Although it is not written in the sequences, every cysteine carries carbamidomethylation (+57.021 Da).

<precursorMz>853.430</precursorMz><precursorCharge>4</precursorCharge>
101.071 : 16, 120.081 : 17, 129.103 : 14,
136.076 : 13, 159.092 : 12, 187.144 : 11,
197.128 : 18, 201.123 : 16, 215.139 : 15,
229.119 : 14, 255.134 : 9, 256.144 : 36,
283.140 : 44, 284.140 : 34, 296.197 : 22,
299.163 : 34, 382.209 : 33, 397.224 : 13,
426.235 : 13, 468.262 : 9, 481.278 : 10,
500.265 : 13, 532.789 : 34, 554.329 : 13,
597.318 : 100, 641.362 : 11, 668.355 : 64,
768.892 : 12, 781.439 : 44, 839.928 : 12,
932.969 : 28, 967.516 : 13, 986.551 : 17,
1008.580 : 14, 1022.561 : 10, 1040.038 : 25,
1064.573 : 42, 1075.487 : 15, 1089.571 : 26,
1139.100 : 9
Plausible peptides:
1. ITVFDENADEASTAELSKPTVQPWIAPPMPR (prob. 0.90)
Organism: Homo sapiens
Measured neutral mass: 3409.691 Da
What each peak is:
- 101.071: Imm-Q
- 120.081: Imm-F
- 159.092: Imm-W
- 187.144: a2
- 197.128: b2-H2O
- 201.123: int(TV)
- 215.139: b2
- 256.144: int(PW-CO)
- 284.140: int(PW)
- 296.197: b3-H2O
- 299.163: y5²⁺
- 397.224: int(PWI)
- 426.235: int(PTVQ)
- 468.262: int(PWIA)
- 500.265: y4
- 532.789: y9²⁺
- 597.318: y5
- 668.355: y6
- 781.439: y7
- 967.516: y8
- 1064.573: y9
- 1139.100: y21²⁺

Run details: The origin of the sample is Homo sapiens. Sample details: material: cells; strain: 143B.TK- and its rho0 derivative (mixed); method: SILAC labelling, Q Exactive; silac mix: rho0 cells versus parental 143B.TK- cells. The digestion used trypsin. Fragment ions were generated by HCD.